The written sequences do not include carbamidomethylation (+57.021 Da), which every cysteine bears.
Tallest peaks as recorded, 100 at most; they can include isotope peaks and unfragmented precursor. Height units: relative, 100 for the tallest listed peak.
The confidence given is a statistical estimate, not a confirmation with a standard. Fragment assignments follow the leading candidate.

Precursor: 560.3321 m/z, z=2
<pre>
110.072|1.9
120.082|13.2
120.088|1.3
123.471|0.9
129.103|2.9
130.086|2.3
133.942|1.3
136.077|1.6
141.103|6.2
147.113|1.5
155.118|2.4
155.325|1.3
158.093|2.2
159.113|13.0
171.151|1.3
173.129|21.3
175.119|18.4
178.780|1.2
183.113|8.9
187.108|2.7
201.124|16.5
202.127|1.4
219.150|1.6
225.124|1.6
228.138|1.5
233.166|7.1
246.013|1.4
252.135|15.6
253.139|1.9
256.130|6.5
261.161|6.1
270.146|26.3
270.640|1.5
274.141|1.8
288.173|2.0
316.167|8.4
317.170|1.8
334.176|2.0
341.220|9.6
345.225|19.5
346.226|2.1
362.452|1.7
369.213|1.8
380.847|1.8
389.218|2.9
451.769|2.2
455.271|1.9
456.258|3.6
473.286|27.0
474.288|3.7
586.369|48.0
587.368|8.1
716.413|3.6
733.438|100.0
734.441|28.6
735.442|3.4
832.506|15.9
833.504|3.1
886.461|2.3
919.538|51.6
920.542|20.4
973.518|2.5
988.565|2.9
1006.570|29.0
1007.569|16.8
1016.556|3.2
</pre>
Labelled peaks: F immonium = 120.082 | y1-NH3 = 158.093 | internal-SV-CO = 159.113 | a2 = 173.129 | y1 = 175.119 | b2-H2O = 183.113 | internal-SV = 187.108 | b2 = 201.124 | b2 M+1 = 202.127 | internal-FL-CO = 233.166 | internal-SSV-H2O = 256.130 | internal-FL = 261.161 | b3-H2O = 270.146 | internal-SSV = 274.141 | internal-SVF-H2O = 316.167 | internal-SVF-H2O M+1 = 317.170 | internal-SVF = 334.176 | y3 = 345.225 | y3 M+1 = 346.226 | b4-H2O = 369.213 | internal-FLQ = 389.218 | y4-H2O = 455.271 | y4-NH3 = 456.258 | y4 = 473.286 | y4 M+1 = 474.288 | y5 = 586.369 | y5 M+1 = 587.368 | y6-NH3 = 716.413 | y6 = 733.438 | y6 M+1 = 734.441 | y6 M+2 = 735.442 | y7 = 832.506 | y7 M+1 = 833.504 | y8 = 919.538 | y8 M+1 = 920.542 | y9-H2O = 988.565 | y9 = 1006.570 | y9 M+1 = 1007.569
Putative peptide: ISSVFLQGLR
Probability correct: 99%
Modified residues: none
Molecular formula: C51H86N14O14
Error: +4.3 ppm
Cleavages seen: 8 of 9
From protein: Phakinin (BFSP2, Q13515)
Residues: 80-89
Measured neutral mass: 1118.650 Da
Residues the ladder does not order: G8-L9

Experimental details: The sample originates from Homo sapiens. Fragmentation type: HCD.